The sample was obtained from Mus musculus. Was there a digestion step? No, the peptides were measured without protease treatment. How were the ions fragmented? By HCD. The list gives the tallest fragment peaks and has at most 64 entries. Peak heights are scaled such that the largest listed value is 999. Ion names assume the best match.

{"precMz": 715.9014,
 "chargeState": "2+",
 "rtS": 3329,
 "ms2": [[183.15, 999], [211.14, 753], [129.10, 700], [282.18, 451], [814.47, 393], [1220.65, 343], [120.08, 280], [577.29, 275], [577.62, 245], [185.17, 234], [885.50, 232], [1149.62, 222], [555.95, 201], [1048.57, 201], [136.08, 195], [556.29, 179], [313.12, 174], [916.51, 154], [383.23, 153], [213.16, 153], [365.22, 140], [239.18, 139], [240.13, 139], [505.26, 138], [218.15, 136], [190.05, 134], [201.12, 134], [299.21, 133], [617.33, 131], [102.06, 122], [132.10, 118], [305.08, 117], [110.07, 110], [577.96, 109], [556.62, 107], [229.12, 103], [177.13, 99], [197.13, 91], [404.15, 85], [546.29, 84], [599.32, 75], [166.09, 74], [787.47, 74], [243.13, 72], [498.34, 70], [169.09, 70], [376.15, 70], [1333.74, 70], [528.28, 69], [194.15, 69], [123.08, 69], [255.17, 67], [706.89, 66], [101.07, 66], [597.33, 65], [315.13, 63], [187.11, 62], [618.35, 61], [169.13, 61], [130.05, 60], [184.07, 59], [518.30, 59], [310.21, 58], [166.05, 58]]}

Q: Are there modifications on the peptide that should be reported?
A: No.

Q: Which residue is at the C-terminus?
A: A = alanine.

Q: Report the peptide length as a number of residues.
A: Residue count: 14.

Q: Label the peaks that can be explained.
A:
  218.15 y2 +KA
  505.26 y5 +SAE
  618.35 y6 +I
  814.47 y8 +PV
  885.50 y9 +A
  1048.57 y10 +Y
  1149.62 y11 +T
  1220.65 y12 +A
  1333.74 y13 +L
  211.14 b2 +PL
  282.18 b3 +A
  383.23 b4 +T
  546.29 b5 +Y
  617.33 b6 +A
  201.12 y2-NH3
  365.22 b4-H2O
  528.28 b5-H2O
  599.32 b6-H2O
  183.15 a2
  518.30 a5
  706.89 parent-H2O^2
  169.13 internal PV-CO
  185.17 internal VI-CO
  197.13 internal PV
  213.16 internal VI
  310.21 internal PVI
  597.33 internal PVISAE
  102.06 Imm-E
  136.08 Imm-Y

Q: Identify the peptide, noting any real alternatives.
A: PLATYAPVISAEKA
Assignment confidence: 99%

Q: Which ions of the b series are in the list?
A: b2, b3, b4, b5 and b6.

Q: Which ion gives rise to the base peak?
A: The signal at m/z 183.15 is annotated a2: the first 2 residues (PL), charge 1+, minus CO.